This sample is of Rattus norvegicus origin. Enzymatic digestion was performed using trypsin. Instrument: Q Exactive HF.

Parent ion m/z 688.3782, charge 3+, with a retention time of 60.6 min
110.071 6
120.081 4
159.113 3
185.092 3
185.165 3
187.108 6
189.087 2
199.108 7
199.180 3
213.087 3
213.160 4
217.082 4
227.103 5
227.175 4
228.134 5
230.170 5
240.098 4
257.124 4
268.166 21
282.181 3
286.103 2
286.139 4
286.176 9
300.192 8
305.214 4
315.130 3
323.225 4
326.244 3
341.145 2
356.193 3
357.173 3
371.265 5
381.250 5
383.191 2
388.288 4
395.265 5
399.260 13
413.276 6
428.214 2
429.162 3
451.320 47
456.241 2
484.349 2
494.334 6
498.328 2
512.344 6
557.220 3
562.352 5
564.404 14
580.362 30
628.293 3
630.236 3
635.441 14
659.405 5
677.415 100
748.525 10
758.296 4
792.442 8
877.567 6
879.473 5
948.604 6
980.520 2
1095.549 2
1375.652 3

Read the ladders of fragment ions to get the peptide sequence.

Given a precursor m/z of 688.3782 and a charge of 3+, the neutral mass equals 2062.113 Da.

y ladder as read from the C-terminus, with water plus a proton (19.018) as the base:
y1 451.320: +432.302 = K(+304.21)
y2 580.362: +129.042 = E
y3 677.415: +97.053 = P
y4 792.442: +115.027 = D
y5 879.473: +87.031 = S
y6 980.520: +101.047 = T
y7 1095.549: +115.029 = D
Last y ion to whole peptide (MH+): 967.57 = an unresolved gap

b series, read from the N-terminus, starting from a proton (1.007):
b2 187.108: +186.101 = maybe S + V; order not shown
b3 286.176: +99.068 = V
b4 399.260: +113.084 = L/I
b5 512.344: +113.084 = L/I

b 512.344 plus y 1095.549 differs from the neutral mass plus two protons by 456.23 = an unresolved gap

Reading, N- to C-terminus: [186.101]VLL[456.23]DTSDPEK(tmtpro) (unresolved stretches are given as masses). L stands for leucine or isoleucine, which have the same mass.

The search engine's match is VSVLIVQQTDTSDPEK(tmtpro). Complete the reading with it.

- VS: calculated 186.100, observed 186.101
- VQQT: calculated 456.233, observed 456.23
The peptide's calculated mass is 2062.112 Da.

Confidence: 0.99
What each peak is: 677.415 y3, 451.320 y1, 580.362 y2, 268.166 b3-18, 399.260 b4, 286.176 b3, 300.192 int(SVL), 792.442 y4, 199.108 int(PE-28), 512.344 b5, 413.276 int(SVLI), 187.108 b2, 494.334 b5-18, 562.352 y2-18, 879.473 y5, 227.103 int(PE), 228.134 int(VQ), 381.250 b4-18, 371.265 a4, 659.405 y3-18, 305.214 intact tag, 213.160 int(VL), 257.124 int(QQ), 227.175 int(LI), 217.082 int(TD), 326.244 int(VLI), 185.165 int(VL-28), 185.092 int(DP-28), 159.113 a2, 213.087 int(DP), 282.181 int(SVL-18), 429.162 int(SDPE), 199.180 int(LI-28), 356.193 int(VQQ), 980.520 y6, 189.087 int(TS), 484.349 a5, 1095.549 y7